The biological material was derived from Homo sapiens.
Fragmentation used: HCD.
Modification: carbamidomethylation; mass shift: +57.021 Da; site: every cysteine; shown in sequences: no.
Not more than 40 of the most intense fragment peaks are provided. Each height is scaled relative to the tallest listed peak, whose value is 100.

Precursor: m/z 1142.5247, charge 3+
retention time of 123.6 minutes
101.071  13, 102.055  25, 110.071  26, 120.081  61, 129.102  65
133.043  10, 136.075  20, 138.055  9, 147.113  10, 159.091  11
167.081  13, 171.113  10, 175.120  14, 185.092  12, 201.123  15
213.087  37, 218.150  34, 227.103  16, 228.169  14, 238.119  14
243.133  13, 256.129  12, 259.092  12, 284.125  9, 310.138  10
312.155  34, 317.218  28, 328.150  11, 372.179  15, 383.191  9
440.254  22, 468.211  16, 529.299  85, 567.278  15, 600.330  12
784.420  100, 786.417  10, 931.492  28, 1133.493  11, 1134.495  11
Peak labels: 218.150 y2 +KA; 317.218 y3 +V; 529.299 y5 +PD; 600.330 y6 +A; 784.420 y8 +PS; 931.492 y9 +F; 171.113 b2 +IG; 1133.493 b10; 201.123 y2-NH3; 167.081 int. PS-H2O; 185.092 int. PS; 213.087 int. PD; 227.103 int. PE; 228.169 int. VK; 238.119 int. PSA-H2O; 243.133 int. EL; 256.129 int. PSA; 259.092 int. EE; 284.125 int. APD; 310.138 int. PET-H2O; 312.155 int. PDV; 328.150 int. PET; 372.179 int. EEL; 383.191 int. APDV; 440.254 int. PDVK; 468.211 int. PSAPD; 567.278 int. PSAPDV; 102.055 immonium E; 120.081 immonium F; 133.043 immonium C(cam); 1134.495 b10 isotope
Rank 1: IGFPETTEEELEEIASENSDCIFPSAPDVKA isolated at M+1
Conf.: 0.80
Not ruled out: IGFPETTEEELEEIASEN(deam)SDCIFPSAPDVKA, probability 0.10
Protein: Serine-threonine kinase receptor-associated protein (STRAP, Q9Y3F4) | Protein positions: 320-350 | Organism: Homo sapiens